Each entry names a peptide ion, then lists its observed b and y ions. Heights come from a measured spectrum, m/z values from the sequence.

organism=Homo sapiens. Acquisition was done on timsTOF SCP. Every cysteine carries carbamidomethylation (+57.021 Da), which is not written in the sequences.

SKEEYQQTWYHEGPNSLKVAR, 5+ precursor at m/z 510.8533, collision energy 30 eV
m/z:345.177 relInt:405 ann:b3
m/z:345.224 relInt:1000 ann:y3
m/z:383.174 relInt:71 ann:b6^2+
m/z:442.769 relInt:603 ann:y8^2+
m/z:471.280 relInt:611 ann:y9^2+
m/z:473.319 relInt:540 ann:y4
m/z:474.219 relInt:468 ann:b4
m/z:586.404 relInt:79 ann:y5
m/z:604.331 relInt:428 ann:y11^2+
m/z:672.299 relInt:294 ann:b10^2+
m/z:765.341 relInt:159 ann:b6
m/z:778.902 relInt:468 ann:y13^2+
m/z:787.478 relInt:262 ann:y7
m/z:829.426 relInt:500 ann:y14^2+
m/z:941.553 relInt:397 ann:y9
m/z:1070.595 relInt:286 ann:y10
m/z:1207.654 relInt:214 ann:y11

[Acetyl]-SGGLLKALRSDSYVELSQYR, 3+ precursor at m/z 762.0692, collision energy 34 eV
m/z:244.093 relInt:781 ann:b3
m/z:357.177 relInt:491 ann:b4
m/z:391.742 relInt:746 ann:b8^2+
m/z:466.241 relInt:386 ann:y3
m/z:469.793 relInt:693 ann:b9^2+
m/z:470.261 relInt:228 ann:b5
m/z:553.273 relInt:938 ann:y4
m/z:570.822 relInt:1000 ann:b11^2+
m/z:666.357 relInt:404 ann:y5
m/z:669.393 relInt:360 ann:b7
m/z:695.870 relInt:816 ann:b13^2+
m/z:745.404 relInt:807 ann:b14^2+
m/z:782.477 relInt:96 ann:b8
m/z:795.400 relInt:167 ann:y6
m/z:808.407 relInt:605 ann:y13^2+
m/z:809.925 relInt:895 ann:b15^2+
m/z:843.926 relInt:465 ann:y14^2+
m/z:894.468 relInt:211 ann:y7
m/z:907.973 relInt:395 ann:y15^2+
m/z:909.983 relInt:386 ann:b17^2+
m/z:964.515 relInt:88 ann:y16^2+
m/z:1057.531 relInt:228 ann:y8
m/z:1078.079 relInt:597 ann:y19^2+
m/z:1144.563 relInt:219 ann:y9

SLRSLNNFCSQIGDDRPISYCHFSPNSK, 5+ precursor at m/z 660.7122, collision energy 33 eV
m/z:357.224 relInt:337 ann:b3
m/z:393.217 relInt:431 ann:b7^2+
m/z:408.704 relInt:287 ann:y7^2+
m/z:444.257 relInt:198 ann:b4
m/z:445.241 relInt:307 ann:y4
m/z:466.751 relInt:213 ann:b8^2+
m/z:488.719 relInt:322 ann:y8^2+
m/z:532.273 relInt:337 ann:y5
m/z:557.341 relInt:272 ann:b5
m/z:654.312 relInt:238 ann:b11^2+
m/z:671.383 relInt:1000 ann:b6
m/z:679.341 relInt:396 ann:y6
m/z:710.854 relInt:475 ann:b12^2+
m/z:718.835 relInt:505 ann:y12^2+
m/z:785.426 relInt:500 ann:b7
m/z:796.886 relInt:282 ann:y13^2+
m/z:816.400 relInt:89 ann:y7
m/z:911.912 relInt:302 ann:y15^2+
m/z:932.442 relInt:228 ann:b16^2+
m/z:932.495 relInt:139 ann:b8
m/z:940.423 relInt:366 ann:y16^2+
m/z:996.965 relInt:129 ann:y17^2+
m/z:1037.510 relInt:416 ann:b18^2+
m/z:1104.511 relInt:188 ann:y19^2+

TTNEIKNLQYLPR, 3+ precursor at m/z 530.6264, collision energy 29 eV
m/z:272.172 relInt:713 ann:y2
m/z:274.663 relInt:765 ann:y4^2+
m/z:317.146 relInt:644 ann:b3
m/z:385.256 relInt:661 ann:y3
m/z:395.235 relInt:304 ann:y6^2+
m/z:446.188 relInt:435 ann:b4
m/z:452.256 relInt:644 ann:y7^2+
m/z:516.303 relInt:461 ann:y8^2+
m/z:521.780 relInt:461 ann:b9^2+
m/z:548.319 relInt:809 ann:y4
m/z:559.272 relInt:191 ann:b5
m/z:572.846 relInt:565 ann:y9^2+
m/z:637.367 relInt:1000 ann:y10^2+
m/z:676.378 relInt:304 ann:y5
m/z:687.367 relInt:591 ann:b6
m/z:694.388 relInt:1000 ann:y11^2+
m/z:744.912 relInt:896 ann:y12^2+
m/z:789.462 relInt:591 ann:y6
m/z:801.410 relInt:478 ann:b7
m/z:903.505 relInt:417 ann:y7
m/z:914.494 relInt:574 ann:b8
m/z:1031.600 relInt:78 ann:y8
m/z:1042.553 relInt:191 ann:b9

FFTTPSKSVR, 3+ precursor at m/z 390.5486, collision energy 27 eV
m/z:274.187 relInt:640 ann:y2
m/z:337.203 relInt:721 ann:y6^2+
m/z:361.219 relInt:514 ann:y3
m/z:387.727 relInt:703 ann:y7^2+
m/z:489.314 relInt:622 ann:y4
m/z:576.346 relInt:667 ann:y5
m/z:673.399 relInt:1000 ann:y6
m/z:774.447 relInt:135 ann:y7
m/z:875.495 relInt:406 ann:y8

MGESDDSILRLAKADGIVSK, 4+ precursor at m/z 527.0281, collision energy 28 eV
m/z:318.112 relInt:917 ann:b3
m/z:405.144 relInt:905 ann:b4
m/z:579.354 relInt:1000 ann:y11^2+
m/z:618.346 relInt:619 ann:y6
m/z:635.896 relInt:964 ann:y12^2+
m/z:689.383 relInt:488 ann:y7
m/z:692.438 relInt:655 ann:y13^2+
m/z:735.954 relInt:560 ann:y14^2+
m/z:793.467 relInt:655 ann:y15^2+
m/z:817.478 relInt:274 ann:y8
m/z:850.981 relInt:833 ann:y16^2+
m/z:894.497 relInt:643 ann:y17^2+

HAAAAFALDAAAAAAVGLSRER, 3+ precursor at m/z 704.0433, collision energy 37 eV
m/z:209.103 relInt:663 ann:b2
m/z:274.151 relInt:350 ann:y4^2+
m/z:280.140 relInt:356 ann:b3
m/z:320.664 relInt:231 ann:b7^2+
m/z:351.178 relInt:1000 ann:b4
m/z:377.206 relInt:75 ann:b8^2+
m/z:422.215 relInt:562 ann:b5
m/z:434.719 relInt:638 ann:b9^2+
m/z:470.238 relInt:225 ann:b10^2+
m/z:505.756 relInt:312 ann:b11^2+
m/z:569.283 relInt:556 ann:b6
m/z:586.331 relInt:319 ann:y12^2+
m/z:621.849 relInt:606 ann:y13^2+
m/z:640.320 relInt:375 ann:b7
m/z:679.363 relInt:513 ann:y14^2+
m/z:697.365 relInt:444 ann:b16^2+
m/z:717.400 relInt:119 ann:y6
m/z:735.905 relInt:256 ann:y15^2+
m/z:753.404 relInt:244 ann:b8
m/z:771.423 relInt:612 ann:y16^2+
m/z:816.469 relInt:194 ann:y7
m/z:844.958 relInt:413 ann:y17^2+
m/z:868.431 relInt:275 ann:b9
m/z:880.476 relInt:144 ann:y18^2+
m/z:887.506 relInt:125 ann:y8
m/z:915.995 relInt:756 ann:y19^2+
m/z:939.468 relInt:75 ann:b10
m/z:951.513 relInt:513 ann:y20^2+
m/z:958.543 relInt:213 ann:y9
m/z:968.505 relInt:137 ann:b21^2+
m/z:987.032 relInt:369 ann:y21^2+
m/z:1029.580 relInt:69 ann:y10
m/z:1100.617 relInt:238 ann:y11

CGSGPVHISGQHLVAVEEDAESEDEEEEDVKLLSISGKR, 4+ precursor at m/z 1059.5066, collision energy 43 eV
m/z:360.235 relInt:390 ann:y3
m/z:447.267 relInt:440 ann:y4
m/z:476.719 relInt:560 ann:b10^2+
m/z:560.352 relInt:600 ann:y5
m/z:609.278 relInt:1000 ann:b12^2+
m/z:647.383 relInt:460 ann:y6
m/z:665.820 relInt:570 ann:b13^2+
m/z:695.293 relInt:840 ann:b7
m/z:715.354 relInt:740 ann:b14^2+
m/z:750.872 relInt:660 ann:b15^2+
m/z:760.468 relInt:600 ann:y7
m/z:800.407 relInt:220 ann:b16^2+
m/z:864.928 relInt:440 ann:b17^2+
m/z:895.409 relInt:460 ann:b9
m/z:929.449 relInt:640 ann:b18^2+
m/z:1001.647 relInt:420 ann:y9
m/z:1022.481 relInt:440 ann:b20^2+
m/z:1217.548 relInt:270 ann:b12
m/z:1453.193 relInt:90 ann:y26^2+

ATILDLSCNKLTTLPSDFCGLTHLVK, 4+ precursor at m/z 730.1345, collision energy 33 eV
m/z:246.181 relInt:347 ann:y2
m/z:286.176 relInt:393 ann:b3
m/z:359.265 relInt:364 ann:y3
m/z:399.260 relInt:156 ann:b4
m/z:464.258 relInt:555 ann:y8^2+
m/z:496.324 relInt:272 ann:y4
m/z:514.287 relInt:127 ann:b5
m/z:537.792 relInt:364 ann:y9^2+
m/z:558.790 relInt:243 ann:b10^2+
m/z:597.372 relInt:358 ann:y5
m/z:615.332 relInt:468 ann:b11^2+
m/z:638.821 relInt:249 ann:y11^2+
m/z:687.348 relInt:1000 ann:y12^2+
m/z:714.403 relInt:52 ann:b7
m/z:716.379 relInt:289 ann:b13^2+
m/z:743.890 relInt:509 ann:y13^2+
m/z:767.477 relInt:428 ann:y7
m/z:844.937 relInt:682 ann:y15^2+
m/z:901.479 relInt:503 ann:y16^2+
m/z:927.508 relInt:202 ann:y8
m/z:965.527 relInt:220 ann:y17^2+
m/z:1022.548 relInt:254 ann:y18^2+
m/z:1074.576 relInt:150 ann:y9

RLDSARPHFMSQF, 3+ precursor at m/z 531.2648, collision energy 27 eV
m/z:270.192 relInt:461 ann:b2
m/z:294.145 relInt:317 ann:y2
m/z:350.198 relInt:563 ann:b6^2+
m/z:385.219 relInt:533 ann:b3
m/z:467.254 relInt:527 ann:b8^2+
m/z:472.251 relInt:275 ann:b4
m/z:540.789 relInt:485 ann:b9^2+
m/z:543.289 relInt:204 ann:b5
m/z:606.309 relInt:1000 ann:b10^2+
m/z:649.825 relInt:473 ann:b11^2+
m/z:713.854 relInt:335 ann:b12^2+
m/z:933.501 relInt:341 ann:b8